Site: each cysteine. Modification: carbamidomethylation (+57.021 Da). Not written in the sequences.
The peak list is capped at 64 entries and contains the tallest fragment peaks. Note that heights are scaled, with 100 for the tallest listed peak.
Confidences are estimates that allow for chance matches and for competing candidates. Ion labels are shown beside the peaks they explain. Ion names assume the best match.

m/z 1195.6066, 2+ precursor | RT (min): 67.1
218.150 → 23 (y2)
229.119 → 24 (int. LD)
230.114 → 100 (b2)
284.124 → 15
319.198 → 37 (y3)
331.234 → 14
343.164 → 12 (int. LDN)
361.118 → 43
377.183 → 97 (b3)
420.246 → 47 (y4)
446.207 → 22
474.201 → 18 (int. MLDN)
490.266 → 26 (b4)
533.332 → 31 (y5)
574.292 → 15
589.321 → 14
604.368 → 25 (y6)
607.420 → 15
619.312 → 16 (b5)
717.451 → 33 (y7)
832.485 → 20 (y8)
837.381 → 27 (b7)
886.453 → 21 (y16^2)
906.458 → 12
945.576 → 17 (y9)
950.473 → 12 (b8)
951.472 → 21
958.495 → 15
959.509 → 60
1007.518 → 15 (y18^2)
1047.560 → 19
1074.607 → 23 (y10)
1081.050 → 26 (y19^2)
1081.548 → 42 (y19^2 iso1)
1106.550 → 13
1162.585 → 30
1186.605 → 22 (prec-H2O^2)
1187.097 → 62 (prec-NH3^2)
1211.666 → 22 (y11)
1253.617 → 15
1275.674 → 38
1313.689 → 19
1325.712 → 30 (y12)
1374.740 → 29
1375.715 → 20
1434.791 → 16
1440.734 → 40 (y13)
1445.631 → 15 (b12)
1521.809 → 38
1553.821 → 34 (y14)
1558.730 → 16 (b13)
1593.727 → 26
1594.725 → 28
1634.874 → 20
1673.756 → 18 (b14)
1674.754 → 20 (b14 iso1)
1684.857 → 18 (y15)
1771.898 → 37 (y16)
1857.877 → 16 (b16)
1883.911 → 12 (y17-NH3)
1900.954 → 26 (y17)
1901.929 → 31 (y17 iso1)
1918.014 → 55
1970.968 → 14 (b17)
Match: TQFIESMLDNHEIDLALTTAK, 0.99
PTMs: none | Chemical formula: C104H168N26O36S | Calculated monoisotopic mass: 2389.1835 Da | Precursor error: +6.3 ppm | Share of listed intensity explained: 65% | Bonds covered: 18 of 20

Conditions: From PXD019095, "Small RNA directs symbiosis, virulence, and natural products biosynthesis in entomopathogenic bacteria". The sample analysed here came from Photorhabdus laumondii. The digestion used trypsin. The mass spectrometer used for acquisition was Q Exactive.